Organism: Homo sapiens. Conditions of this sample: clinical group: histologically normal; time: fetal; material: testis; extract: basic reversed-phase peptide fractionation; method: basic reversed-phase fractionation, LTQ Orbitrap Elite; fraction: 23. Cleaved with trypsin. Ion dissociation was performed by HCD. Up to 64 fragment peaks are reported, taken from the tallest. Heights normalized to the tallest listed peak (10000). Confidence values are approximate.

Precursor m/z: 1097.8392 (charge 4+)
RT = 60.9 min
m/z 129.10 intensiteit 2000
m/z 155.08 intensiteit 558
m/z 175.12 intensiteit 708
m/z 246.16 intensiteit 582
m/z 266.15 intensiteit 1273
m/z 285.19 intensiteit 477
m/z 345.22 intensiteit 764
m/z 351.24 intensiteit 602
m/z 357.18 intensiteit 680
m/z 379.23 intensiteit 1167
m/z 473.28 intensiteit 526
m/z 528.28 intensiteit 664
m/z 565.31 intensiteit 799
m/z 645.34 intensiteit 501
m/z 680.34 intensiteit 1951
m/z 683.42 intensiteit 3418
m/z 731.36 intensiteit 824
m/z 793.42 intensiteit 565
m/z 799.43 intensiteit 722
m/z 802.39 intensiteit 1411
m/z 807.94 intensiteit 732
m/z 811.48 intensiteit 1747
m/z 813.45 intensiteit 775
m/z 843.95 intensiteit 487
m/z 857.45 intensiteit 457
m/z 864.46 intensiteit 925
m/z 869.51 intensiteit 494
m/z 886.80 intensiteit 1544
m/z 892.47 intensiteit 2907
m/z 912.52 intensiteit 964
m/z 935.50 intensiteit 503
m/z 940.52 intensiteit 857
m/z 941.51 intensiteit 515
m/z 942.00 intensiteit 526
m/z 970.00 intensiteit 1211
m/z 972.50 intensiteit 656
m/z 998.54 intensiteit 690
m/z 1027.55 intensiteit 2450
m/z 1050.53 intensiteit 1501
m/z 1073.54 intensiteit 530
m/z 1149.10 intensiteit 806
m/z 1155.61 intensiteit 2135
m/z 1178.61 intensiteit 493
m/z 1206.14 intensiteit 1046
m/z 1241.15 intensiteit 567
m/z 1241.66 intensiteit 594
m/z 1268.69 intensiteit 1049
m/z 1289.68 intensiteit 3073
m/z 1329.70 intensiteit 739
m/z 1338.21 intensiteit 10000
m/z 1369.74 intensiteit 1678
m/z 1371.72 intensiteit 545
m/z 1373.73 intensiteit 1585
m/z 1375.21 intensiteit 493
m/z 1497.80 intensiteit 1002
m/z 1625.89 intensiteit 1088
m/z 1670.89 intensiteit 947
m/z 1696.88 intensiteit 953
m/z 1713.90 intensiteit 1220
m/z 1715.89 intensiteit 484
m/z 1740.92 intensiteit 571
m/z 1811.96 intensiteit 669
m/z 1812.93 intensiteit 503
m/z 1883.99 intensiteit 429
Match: (+43.01)-KINELTGIKESDTGLAPPALWDLAADKQTLQSEQPLQVAR - 0.99
Mods: carbamylation on the N-terminus
Calculated monoisotopic mass: 4387.3023 Da
Error: +5.8 ppm
Intensity explained: 72%
Backbone bonds with an ion: 26 of 39
Organism: Homo sapiens
Order not shown by the fragments: K1-I2, N3-E4, L5-G7, K9-L15, A19-L20, W21-D22, P35-L36
Peaks accounted for: y1 = 175.12, y2 = 246.16, int. APP = 266.15, b2 = 285.19, y3 = 345.22, int. INE = 357.18, int. LAPP = 379.23, y4 = 473.28, b4 = 528.28, int. PPALW = 565.31, int. PPALWD = 680.34, y6 = 683.42, b7 = 799.43, y7 = 811.48, y14++ = 813.45, b16++ = 857.45, y24+++ = 892.47, b8 = 912.52, y8 = 940.52, y17++ = 942.00, y18++ = 998.54, y9 = 1027.55, y20++ = 1149.10, y10 = 1155.61, y22++ = 1241.15, y11 = 1268.69, y23++ = 1289.68, y24-NH3++ = 1329.70, y24++ = 1338.21, y12 = 1369.74, y25++ = 1373.73, y13 = 1497.80, y14 = 1625.89, b16-NH3 = 1696.88, b16 = 1713.90, b32-H2O++ = 1715.89, y15 = 1740.92, y16 = 1811.96